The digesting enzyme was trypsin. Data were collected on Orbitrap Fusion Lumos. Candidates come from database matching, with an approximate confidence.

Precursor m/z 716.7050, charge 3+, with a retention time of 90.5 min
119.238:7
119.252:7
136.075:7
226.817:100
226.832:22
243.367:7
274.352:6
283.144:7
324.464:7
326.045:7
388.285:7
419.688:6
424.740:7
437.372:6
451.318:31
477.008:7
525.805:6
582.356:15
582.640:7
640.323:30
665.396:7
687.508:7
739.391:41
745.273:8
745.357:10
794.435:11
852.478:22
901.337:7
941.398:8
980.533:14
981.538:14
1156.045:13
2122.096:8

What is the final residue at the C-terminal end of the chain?
Lysine (K).

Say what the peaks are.
451.318 (y1 +K[+304.2071]) | 582.356 (y2 +M) | 640.323 (b3 +[+304.2071]-GYD) | 739.391 (b4 +V) | 852.478 (b5 +L) | 980.533 (b6 +Q) | 665.396 (y3-CH4SO) | 794.435 (y4-CH4SO) | 136.075 (Imm-Y) | 981.538 (b6 iso1)

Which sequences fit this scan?
[+304.2071]-GYDVLQYFEM[+15.9949]MK[+304.2071]
Est. probability: 98%

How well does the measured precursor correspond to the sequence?
The m/z calculates to 716.7049, so the error is +0.2 ppm.

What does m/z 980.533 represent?
The peak at m/z 980.533 is the ion b6, which here means the first 6 residues (GYDVLQ), charge 1+.

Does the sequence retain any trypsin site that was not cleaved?
No missed cleavages.